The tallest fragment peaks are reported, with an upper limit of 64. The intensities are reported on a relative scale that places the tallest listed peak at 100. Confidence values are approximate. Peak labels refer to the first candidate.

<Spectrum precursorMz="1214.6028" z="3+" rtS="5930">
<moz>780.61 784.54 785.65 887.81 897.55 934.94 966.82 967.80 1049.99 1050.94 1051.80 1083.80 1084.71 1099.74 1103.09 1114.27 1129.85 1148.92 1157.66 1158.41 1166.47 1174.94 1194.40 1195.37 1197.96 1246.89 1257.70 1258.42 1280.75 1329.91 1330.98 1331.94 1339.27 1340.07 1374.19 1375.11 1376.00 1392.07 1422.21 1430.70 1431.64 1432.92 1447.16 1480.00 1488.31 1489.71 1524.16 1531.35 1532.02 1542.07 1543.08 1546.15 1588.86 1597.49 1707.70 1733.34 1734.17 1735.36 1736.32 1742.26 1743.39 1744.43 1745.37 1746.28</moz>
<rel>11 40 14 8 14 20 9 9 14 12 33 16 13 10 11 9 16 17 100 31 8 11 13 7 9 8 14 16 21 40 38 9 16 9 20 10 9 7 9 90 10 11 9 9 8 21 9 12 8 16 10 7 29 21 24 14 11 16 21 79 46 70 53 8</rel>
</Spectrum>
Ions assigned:
| m/z | ion |
|---|---|
| 780.61 | y4 |
| 966.82 | y5 |
| 1129.85 | y6 |
| 1329.91 | y8 |
| 1542.07 | y10 |
| 934.94 | y13 2+ |
| 1049.99 | y15 2+ |
| 784.54 | b4 |
| 897.55 | b5 |
| 1083.80 | b7 |
| 1246.89 | b8 |
| 1480.00 | b23-H2O 2+ |
| 785.65 | b4 M+1 |
| 1084.71 | b7 M+1 |
| 1330.98 | y8 M+1 |
| 1543.08 | y10 M+1 |
Call: [+304.2071]-YNSDLGEYQAVTELGRPDAEYWNSQK[+304.2071]
Reliability: near certain, 99%
Could also be: nothing close
Chemical formula: C149[13C]14H243N37[15N]4O53
Calculated mass: 3640.7931 Da
Error: -1.8 ppm
Intensity explained: 22%
Protein match: HLA class II histocompatibility antigen, DR beta 4 chain (HLA-DRB4, P13762)
Position in protein: 69-94
Protein's organism: Homo sapiens
Residues whose order the peaks leave open: Y1-D4, G6-E7, Q9-V11, T12-E13, L14-R16, P17-D18, A19-E20, N23-K26

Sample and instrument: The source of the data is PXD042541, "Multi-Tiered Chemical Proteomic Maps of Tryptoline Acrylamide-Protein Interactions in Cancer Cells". Sample: Homo sapiens. The protein sample was treated with trypsin for digestion. Fragmentation technique: CID. Low-resolution MS/MS; allow 0.5 m/z on fragment masses.